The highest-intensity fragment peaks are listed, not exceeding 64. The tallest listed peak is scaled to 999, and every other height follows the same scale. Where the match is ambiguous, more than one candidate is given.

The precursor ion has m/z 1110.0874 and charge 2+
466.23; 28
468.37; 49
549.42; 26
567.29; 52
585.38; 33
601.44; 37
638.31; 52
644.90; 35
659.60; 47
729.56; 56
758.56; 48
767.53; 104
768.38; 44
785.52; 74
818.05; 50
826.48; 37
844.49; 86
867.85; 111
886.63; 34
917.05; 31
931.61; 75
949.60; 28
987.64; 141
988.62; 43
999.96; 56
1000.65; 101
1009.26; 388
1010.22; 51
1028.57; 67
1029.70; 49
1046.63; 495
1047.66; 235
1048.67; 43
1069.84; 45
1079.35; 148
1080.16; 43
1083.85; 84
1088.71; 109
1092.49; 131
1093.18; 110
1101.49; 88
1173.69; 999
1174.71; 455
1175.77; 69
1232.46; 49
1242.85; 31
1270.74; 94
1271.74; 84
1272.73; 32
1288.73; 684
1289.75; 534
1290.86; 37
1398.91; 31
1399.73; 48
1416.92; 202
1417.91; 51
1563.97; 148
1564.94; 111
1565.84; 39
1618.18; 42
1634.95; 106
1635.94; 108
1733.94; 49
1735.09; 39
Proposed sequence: TTPSVVAFKN(+0.98)GETQVGEVAKR - 99%
PTMs: deamidation on N10
Chemical formula: C96H159N27O33
Matched intensity: 76%
Stretches of unproven order: P3-S4, G11-E12, G16-R21
Marked peaks: 468.37 = b5-18, 567.29 = b6-18, 638.31 = b7-18, 644.90 = y12^2, 659.60 = y6, 758.56 = y7, 785.52 = b8-18, 818.05 = y15^2, 867.85 = y16^2, 886.63 = y8, 917.05 = y17^2, 931.61 = b9, 987.64 = y9, 988.62 = y9 13C, 1009.26 = y19^2, 1028.57 = b10-18, 1046.63 = b10, 1047.66 = b10 13C, 1101.49 = precursor-18^2, 1173.69 = y11, 1174.71 = y11 13C, 1270.74 = y12-18, 1288.73 = y12, 1289.75 = y12 13C, 1398.91 = y13-18, 1399.73 = y13-17, 1416.92 = y13, 1417.91 = y13 13C, 1563.97 = y14, 1564.94 = y14 13C, 1634.95 = y15, 1635.94 = y15 13C, 1733.94 = y16, 1735.09 = y16 13C

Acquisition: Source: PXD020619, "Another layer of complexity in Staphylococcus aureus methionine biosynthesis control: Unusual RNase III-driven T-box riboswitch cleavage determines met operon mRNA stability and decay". Origin (species): Staphylococcus aureus subsp. aureus str. Newman. Recorded for this sample: strain: Newman; material: cells; medium: chemically defined medium without methionine; treatment: methionine addition after methionine deprivation; dose: 10 mM methionine; time: 240 min after methionine addition; method: Orbitrap Elite, label-free. Enzyme used for proteolysis: trypsin. Dissociation method: CID. MS2 resolution: low (0.5 m/z tolerance).